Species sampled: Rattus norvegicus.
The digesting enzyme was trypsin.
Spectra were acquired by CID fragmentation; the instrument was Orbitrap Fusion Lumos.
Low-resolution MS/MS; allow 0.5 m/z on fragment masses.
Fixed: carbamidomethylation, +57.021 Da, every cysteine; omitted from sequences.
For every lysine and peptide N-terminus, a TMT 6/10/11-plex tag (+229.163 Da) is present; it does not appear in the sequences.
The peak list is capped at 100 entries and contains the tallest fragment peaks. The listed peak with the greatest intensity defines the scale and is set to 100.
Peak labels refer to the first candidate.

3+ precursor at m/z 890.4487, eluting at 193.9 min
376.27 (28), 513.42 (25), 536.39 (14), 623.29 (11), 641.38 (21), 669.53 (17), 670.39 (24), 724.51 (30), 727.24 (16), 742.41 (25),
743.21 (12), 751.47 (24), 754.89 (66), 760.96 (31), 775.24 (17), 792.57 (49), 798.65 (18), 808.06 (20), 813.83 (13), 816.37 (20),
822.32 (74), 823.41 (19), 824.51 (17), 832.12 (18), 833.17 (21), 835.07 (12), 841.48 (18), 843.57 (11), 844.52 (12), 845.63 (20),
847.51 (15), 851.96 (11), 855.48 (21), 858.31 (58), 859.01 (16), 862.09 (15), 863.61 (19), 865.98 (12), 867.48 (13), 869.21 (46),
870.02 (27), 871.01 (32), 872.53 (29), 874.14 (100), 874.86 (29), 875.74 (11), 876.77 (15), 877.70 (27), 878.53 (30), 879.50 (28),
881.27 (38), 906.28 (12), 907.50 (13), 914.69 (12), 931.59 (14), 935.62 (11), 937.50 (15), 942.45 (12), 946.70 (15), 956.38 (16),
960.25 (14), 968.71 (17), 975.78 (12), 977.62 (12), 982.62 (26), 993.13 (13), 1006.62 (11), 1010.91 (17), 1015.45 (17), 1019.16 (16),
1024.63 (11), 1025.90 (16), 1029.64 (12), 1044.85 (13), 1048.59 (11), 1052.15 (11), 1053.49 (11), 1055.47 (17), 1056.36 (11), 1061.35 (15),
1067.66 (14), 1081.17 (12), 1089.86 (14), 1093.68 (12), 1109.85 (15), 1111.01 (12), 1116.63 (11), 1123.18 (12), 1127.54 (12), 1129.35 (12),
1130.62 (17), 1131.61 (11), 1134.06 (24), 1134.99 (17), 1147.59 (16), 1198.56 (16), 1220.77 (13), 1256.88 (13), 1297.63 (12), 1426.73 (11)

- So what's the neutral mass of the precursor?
  Applying (m/z − 1.00728) × 3 yields 2668.324 Da.

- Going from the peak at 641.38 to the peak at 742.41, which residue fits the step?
  The gap comes to 101.03. The residue that fits is threonine (T), residue mass 101.05.

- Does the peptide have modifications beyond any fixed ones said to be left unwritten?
  No modification to report.

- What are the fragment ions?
  822.32 b6 | 376.27 y1 | 513.42 y2 | 742.41 y5 | 751.47 b5 | 641.38 y4 | 855.48 y6 | 823.41 b6+i | 1130.62 y8 | 1198.56 b9 | 960.25 y15^2 | 844.52 y13^2 | 1297.63 b10 | 743.21 y5+i | 1426.73 b11 | 623.29 b3 or y4-18 | 1131.61 y8+i

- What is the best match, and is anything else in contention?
  FVFGAACSEVEIDCLTGAHK
ID confidence: very high, 99%